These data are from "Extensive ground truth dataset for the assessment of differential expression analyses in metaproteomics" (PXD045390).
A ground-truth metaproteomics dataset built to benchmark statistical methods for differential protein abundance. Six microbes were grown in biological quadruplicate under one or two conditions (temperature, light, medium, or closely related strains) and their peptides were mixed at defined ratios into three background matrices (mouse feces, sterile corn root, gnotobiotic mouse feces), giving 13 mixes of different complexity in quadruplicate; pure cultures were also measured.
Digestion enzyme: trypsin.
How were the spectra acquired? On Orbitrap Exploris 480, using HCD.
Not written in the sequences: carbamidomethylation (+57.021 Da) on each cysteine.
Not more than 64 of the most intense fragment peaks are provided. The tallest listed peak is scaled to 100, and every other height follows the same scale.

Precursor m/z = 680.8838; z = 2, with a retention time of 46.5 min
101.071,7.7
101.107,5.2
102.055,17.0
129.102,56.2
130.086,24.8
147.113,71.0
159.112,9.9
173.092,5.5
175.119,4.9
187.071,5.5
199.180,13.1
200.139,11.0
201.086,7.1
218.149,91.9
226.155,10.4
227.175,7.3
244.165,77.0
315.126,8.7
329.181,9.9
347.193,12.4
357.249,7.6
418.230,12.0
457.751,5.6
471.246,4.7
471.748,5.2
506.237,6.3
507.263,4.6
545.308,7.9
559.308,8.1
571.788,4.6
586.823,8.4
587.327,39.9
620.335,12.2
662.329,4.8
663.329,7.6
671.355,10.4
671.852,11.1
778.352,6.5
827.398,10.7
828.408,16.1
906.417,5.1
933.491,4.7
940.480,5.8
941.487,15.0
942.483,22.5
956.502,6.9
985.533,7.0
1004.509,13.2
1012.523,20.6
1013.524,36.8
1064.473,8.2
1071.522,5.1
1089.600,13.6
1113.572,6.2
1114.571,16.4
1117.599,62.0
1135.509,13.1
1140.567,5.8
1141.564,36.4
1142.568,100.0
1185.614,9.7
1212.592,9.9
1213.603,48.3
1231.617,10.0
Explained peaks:
y1	147.113
y2	244.165
y3	357.249
b4	506.237
b8	933.491
b9	1004.509
b10	1117.599
b10²⁺	559.308
y1-H2O	129.102
y1-NH3	130.086
y2-H2O	226.155
a10	1089.600
Imm-K	101.107
Imm-E	102.055
Peptide call: ARYDKEVAALPK [0.90]
Chemical formula: C61H101N17O18
Error: +1.5 ppm
Explained intensity: 33%
Bonds covered: 5 of 11
Precursor neutral mass: 1359.753 Da
Order not shown by the fragments: A1-D4, K5-A8
Probably co-isolated: ADQIRNELAEAK, 2+, precursor 679.36. Ions: b2 187.071, y2 218.149, y3 347.193, y4 418.230, b7 827.398, b8 940.480, b10 1140.567